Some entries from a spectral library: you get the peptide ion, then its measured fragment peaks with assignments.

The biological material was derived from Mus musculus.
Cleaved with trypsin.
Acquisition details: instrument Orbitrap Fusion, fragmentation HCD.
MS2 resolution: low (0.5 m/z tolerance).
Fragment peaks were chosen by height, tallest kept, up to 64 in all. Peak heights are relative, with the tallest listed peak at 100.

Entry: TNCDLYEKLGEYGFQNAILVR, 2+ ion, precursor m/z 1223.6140
* 1367.77 (100)
* 1215.36 (70)
* 1366.77 (59) y12
* 1181.71 (52)
* 1007.65 (49)
* 1180.77 (43) y10
* 175.10 (42) y1
* 804.70 (41) y14²⁺
* 1018.65 (38)
* 1146.67 (37)
* 1228.33 (37)
* 1080.60 (36) b9
* 1368.75 (36)
* 129.13 (35)
* 1054.60 (35)
* 1017.66 (33) y9
* 1218.67 (33)
* 1216.22 (32)
* 950.69 (32) y16²⁺
* 1081.49 (29) b9 iso1
* 1116.71 (28)
* 960.60 (27) y8
* 434.23 (26) b4
* 547.29 (25) b5
* 242.20 (25)
* 1309.63 (24) y11
* 1480.83 (24)
* 1153.72 (23)
* 387.23 (23) y3
* 839.35 (22) b7
* 1182.67 (22)
* 628.38 (21)
* 961.68 (21)
* 529.21 (21) b5-H2O
* 951.53 (20)
* 1310.69 (20) y11 iso1
* 555.37 (20)
* 967.46 (20) b8
* 822.37 (19) b7-NH3
* 883.53 (18)
* 1336.73 (18)
* 813.59 (18) y7
* 216.10 (17) b2
* 791.43 (17)
* 884.50 (17)
* 1481.84 (16)
* 136.14 (16) immonium Y
* 215.09 (16)
* 519.24 (15) a5
* 988.67 (15)
* 692.41 (15) b6-H2O
* 500.37 (15) y4
* 502.21 (15)
* 240.16 (14)
* 1479.75 (14) y13
* 470.28 (14)
* 711.34 (13)
* 694.42 (12)
* 258.17 (12)
* 792.45 (12)
* 693.31 (12)
* 774.54 (12)
* 686.46 (12)
* 485.24 (12)
P(correct): 0.90